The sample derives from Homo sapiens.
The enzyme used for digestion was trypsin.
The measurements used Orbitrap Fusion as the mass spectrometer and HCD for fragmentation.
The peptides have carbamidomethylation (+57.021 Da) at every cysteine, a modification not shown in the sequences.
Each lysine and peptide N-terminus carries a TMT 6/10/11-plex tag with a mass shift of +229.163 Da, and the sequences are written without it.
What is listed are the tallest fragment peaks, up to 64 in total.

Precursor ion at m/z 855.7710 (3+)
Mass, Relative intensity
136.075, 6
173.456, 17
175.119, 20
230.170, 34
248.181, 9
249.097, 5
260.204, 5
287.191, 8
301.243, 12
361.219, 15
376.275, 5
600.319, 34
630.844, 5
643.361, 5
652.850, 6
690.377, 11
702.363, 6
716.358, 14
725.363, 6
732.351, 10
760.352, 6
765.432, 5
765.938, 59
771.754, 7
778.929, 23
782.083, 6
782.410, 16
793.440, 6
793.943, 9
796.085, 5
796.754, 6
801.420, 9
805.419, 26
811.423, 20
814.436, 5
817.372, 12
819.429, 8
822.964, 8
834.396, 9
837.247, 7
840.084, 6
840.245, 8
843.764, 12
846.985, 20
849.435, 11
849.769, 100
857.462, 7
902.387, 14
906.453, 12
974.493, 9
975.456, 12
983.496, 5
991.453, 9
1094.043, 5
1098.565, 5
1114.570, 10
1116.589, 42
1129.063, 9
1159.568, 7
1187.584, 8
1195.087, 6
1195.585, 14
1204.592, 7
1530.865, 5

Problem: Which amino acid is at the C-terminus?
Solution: Arginine, symbol R.

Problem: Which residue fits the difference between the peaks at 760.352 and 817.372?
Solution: The spacing comes out at 57.020. That corresponds to glycine (G), residue mass 57.021.

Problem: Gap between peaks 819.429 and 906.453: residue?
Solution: Difference 87.024, in line with serine (S) (residue mass 87.032).

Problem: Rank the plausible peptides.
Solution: GPTDCGW[Dioxidation]GKPISESLESVR (0.90)

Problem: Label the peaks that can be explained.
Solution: y1 175.119, tag ion 230.170, b1 287.191, y3 361.219, b4 600.319, y6 690.377, b9-H2O++ 716.358, b9++ 725.363, a5 732.351, b5 760.352, y12++ 765.938, b6 817.372, y7 819.429, precursor-H2O+++ 849.769, y8 906.453, y15-H2O++ 974.493, y15++ 983.496, b16-H2O++ 1094.043, y10 1116.589, b18-NH3++ 1187.584, y12 1530.865